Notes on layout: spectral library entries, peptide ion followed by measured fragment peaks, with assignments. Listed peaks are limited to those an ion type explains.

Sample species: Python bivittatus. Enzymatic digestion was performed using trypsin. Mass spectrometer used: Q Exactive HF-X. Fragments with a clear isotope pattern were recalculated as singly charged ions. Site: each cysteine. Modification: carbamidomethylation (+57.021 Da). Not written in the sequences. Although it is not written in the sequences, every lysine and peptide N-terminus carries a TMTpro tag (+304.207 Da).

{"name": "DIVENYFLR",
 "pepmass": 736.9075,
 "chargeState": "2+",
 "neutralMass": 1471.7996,
 "mz": [112.087, 120.081, 136.076, 158.092, 175.119, 271.176, 288.203, 305.214, 343.161, 407.155, 418.244, 420.241, 425.182, 435.272, 506.224, 533.325, 581.307, 598.335, 632.394, 695.350, 712.378, 761.436, 841.420, 847.485, 875.479, 940.489, 1010.547, 1036.546, 1038.543, 1053.572, 1185.611, 1472.806],
 "rel_int": [3, 14, 19, 7, 35, 6, 4, 6, 2, 3, 4, 19, 2, 3, 2, 10, 2, 6, 13, 5, 25, 13, 5, 2, 21, 7, 3, 2, 13, 55, 5, 100],
 "assignment": ["Imm-R-17", "Imm-F", "Imm-Y", "y1-17", "y1", "y2-17", "y2", "whole tag", "internal-VEN", "internal-ENY", "y3-17", "b1", "internal-NYF", "y3", "internal-VENY", "b2", "y4-17", "y4", "b3", "y5-17", "y5", "b4", "y6", "a5", "b5", "y7", "a6", "y8-17", "b6", "y8", "b7", "prec"]}
P(correct): 99%